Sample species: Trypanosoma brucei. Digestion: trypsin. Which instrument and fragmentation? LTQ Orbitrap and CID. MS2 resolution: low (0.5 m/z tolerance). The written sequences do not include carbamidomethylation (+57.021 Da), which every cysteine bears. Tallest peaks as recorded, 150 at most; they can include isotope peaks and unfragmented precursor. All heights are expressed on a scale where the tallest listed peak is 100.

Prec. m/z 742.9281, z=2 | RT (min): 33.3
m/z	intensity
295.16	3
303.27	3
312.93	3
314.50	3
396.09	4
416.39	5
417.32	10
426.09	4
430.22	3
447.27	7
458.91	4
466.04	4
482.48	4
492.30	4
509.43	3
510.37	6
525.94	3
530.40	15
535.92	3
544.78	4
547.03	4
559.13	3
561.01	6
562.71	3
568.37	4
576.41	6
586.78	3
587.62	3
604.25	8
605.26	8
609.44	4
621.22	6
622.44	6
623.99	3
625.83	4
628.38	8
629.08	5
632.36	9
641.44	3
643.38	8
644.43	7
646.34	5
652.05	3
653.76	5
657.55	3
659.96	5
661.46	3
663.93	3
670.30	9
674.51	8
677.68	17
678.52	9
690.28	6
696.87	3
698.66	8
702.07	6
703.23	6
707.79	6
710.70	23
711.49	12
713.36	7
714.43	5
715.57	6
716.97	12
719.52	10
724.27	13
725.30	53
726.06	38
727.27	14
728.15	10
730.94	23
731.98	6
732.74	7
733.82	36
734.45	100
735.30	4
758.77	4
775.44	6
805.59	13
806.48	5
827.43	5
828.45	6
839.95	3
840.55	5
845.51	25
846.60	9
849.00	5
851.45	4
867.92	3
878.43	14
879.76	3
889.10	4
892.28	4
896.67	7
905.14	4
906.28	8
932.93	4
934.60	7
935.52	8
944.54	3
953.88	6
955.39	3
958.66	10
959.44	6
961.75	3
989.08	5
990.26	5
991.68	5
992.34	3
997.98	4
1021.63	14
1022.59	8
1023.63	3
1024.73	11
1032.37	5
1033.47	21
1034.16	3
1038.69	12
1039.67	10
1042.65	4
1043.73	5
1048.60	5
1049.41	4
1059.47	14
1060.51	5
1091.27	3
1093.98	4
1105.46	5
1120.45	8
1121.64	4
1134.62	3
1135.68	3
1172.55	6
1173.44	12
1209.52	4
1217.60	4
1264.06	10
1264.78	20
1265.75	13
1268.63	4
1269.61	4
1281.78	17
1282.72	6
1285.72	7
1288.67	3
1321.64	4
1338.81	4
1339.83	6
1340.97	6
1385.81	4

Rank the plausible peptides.
QALLTLLRENEGK
Match probability: 99%

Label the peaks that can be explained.
447.27: y(4); 576.41: y(5); 845.51: y(7); 958.66: y(8); 1059.47: y(9); 530.40: y(9)++; 1285.72: y(11); 643.38: y(11)++; 1038.69: b(9); 1281.78: b(11); 295.16: b(3)-H2O; 509.43: b(5)-H2O; 510.37: b(5)-NH3; 622.44: b(6)-H2O; 1021.63: b(9)-NH3; 1135.68: b(10)-NH3; 1264.78: b(11)-NH3; 733.82: precursor-H2O++; 846.60: y(7) iso1; 1022.59: b(9)-NH3 iso1; 1039.67: b(9) iso1; 1060.51: y(9) iso1; 1265.75: b(11)-NH3 iso1; 1282.72: b(11) iso1